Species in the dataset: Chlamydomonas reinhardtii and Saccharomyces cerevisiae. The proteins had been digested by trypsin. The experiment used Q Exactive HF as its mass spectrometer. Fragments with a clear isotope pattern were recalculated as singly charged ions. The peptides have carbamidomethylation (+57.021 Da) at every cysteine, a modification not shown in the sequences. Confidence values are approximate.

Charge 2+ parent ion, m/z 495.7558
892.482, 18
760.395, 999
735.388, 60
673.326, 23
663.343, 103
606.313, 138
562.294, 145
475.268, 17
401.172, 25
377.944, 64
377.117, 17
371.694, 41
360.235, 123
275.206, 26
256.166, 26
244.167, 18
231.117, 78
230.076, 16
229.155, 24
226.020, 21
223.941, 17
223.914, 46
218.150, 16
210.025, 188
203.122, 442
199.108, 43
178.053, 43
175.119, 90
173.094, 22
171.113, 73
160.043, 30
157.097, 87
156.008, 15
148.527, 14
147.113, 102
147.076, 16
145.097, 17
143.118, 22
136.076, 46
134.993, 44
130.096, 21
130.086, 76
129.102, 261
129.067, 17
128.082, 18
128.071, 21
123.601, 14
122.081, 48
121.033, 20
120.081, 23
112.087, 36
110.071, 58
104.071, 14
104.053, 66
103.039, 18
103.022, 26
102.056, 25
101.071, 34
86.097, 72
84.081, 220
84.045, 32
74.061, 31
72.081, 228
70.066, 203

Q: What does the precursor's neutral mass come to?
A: Evaluating 2 × (m/z − 1.00728) gives 989.497 Da.

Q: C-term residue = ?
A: R, that is, arginine.

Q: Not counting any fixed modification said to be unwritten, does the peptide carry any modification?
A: No, nothing to report.

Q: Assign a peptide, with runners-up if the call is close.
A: MVPTSDKGR
Est. probability: 99%

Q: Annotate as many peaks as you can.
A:
y7: 760.395
a2: 203.122
Imm-V: 72.081
Imm-K-17: 84.081
Imm-P: 70.066
y5: 562.294
y3: 360.235
y6: 663.343
y1: 175.119
b2: 231.117
int. PT-28: 171.113
Imm-M: 104.053
int. PT: 199.108
y7-18^2+: 371.694
Imm-R-17: 112.087
Imm-T: 74.061
y4: 475.268

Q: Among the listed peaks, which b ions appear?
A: b2.

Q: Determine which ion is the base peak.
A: m/z 760.395 is y7: the last 7 residues (PTSDKGR), charge 1+.